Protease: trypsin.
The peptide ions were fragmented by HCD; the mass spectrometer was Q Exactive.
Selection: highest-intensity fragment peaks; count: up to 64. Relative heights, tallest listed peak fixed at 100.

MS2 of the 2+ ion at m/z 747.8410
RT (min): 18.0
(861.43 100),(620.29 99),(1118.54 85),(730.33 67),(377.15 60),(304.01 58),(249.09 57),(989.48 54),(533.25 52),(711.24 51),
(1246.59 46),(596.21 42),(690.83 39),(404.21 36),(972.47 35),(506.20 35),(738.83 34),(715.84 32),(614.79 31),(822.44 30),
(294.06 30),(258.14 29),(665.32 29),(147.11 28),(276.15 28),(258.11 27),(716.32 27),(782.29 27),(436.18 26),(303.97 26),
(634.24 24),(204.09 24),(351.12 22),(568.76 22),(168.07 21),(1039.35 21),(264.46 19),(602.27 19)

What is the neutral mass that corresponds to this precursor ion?
1493.667 Da, the result of (m/z minus 1.00728) times 2.

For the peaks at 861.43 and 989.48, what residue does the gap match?
A gap of 128.05 fits glutamine (Q), residue mass 128.06.

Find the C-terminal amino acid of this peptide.
Lysine, K.

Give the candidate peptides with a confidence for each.
M(ox)TQEQLQSEQEK
Reliability: secure
Other possibilities: none

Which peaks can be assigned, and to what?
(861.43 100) [y7],(620.29 99) [y5],(1118.54 85) [y9],(730.33 67) [y6-H2O],(377.15 60) [b3],(304.01 58) [?],(249.09 57) [b2],(989.48 54) [y8],(533.25 52) [y4],(711.24 51) [?],
(1246.59 46) [y10],(596.21 42) [?],(690.83 39) [?],(404.21 36) [y3],(972.47 35) [y8-NH3],(506.20 35) [b4],(738.83 34) [parent-H2O(2+)],(715.84 32) [parent-CH4SO(2+)],(614.79 31) [y10-H2O(2+)],(822.44 30) [?],
(294.06 30) [?],(258.14 29) [y2-H2O],(665.32 29) [y11-H2O(2+)],(147.11 28) [y1],(276.15 28) [y2],(258.11 27) [internal QE],(716.32 27) [?],(782.29 27) [?],(436.18 26) [?],(303.97 26) [?],
(634.24 24) [b5],(204.09 24) [?],(351.12 22) [?],(568.76 22) [?],(168.07 21) [?],(1039.35 21) [?],(264.46 19) [?],(602.27 19) [?]

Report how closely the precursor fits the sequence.
The error is +0.4 ppm, given a calculated m/z of 747.8407.

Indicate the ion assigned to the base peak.
It is y7 at m/z 861.43: the last 7 residues (LQSEQEK), charge 1+.

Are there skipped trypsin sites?
It has none.

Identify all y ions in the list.
y1, y2, y3, y4, y5, y7, y8, y9 and y10.